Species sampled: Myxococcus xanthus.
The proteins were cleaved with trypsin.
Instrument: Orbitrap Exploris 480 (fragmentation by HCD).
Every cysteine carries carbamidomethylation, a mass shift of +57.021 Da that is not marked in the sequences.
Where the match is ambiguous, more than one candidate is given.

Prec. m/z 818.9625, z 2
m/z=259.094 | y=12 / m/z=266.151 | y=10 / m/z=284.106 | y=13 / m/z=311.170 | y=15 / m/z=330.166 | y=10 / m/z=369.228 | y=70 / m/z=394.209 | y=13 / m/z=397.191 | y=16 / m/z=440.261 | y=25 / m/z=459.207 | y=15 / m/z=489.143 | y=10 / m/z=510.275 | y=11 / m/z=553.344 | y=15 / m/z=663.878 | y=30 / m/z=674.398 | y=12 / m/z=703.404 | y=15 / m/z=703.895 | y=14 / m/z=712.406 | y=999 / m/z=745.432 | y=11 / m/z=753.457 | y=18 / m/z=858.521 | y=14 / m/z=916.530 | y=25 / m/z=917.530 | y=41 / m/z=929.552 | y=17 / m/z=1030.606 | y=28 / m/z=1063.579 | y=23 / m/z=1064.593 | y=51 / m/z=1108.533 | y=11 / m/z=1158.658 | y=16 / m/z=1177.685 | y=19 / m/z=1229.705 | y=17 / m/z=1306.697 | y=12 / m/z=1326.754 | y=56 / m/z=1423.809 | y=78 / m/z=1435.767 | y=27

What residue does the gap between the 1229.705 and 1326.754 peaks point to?
The spacing comes out at 97.049. That corresponds to proline (P), residue mass 97.053.

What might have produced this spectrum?
#1 NVPPAQTALAWLLSR, confident, 99%

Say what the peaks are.
int. PPA	266.151
b3	311.170
int. PPAQ	394.209
y12^2	663.878
y5	674.398
y13-H2O^2	703.404
y13-NH3^2	703.895
y13^2	712.406
y6	745.432
y7	858.521
y8	929.552
y9	1030.606
y10	1158.658
y11	1229.705
y12	1326.754
y13	1423.809

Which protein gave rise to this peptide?
Aldo/keto reductase (BHS09_19675, A0AAE6G187), residues 265 to 279.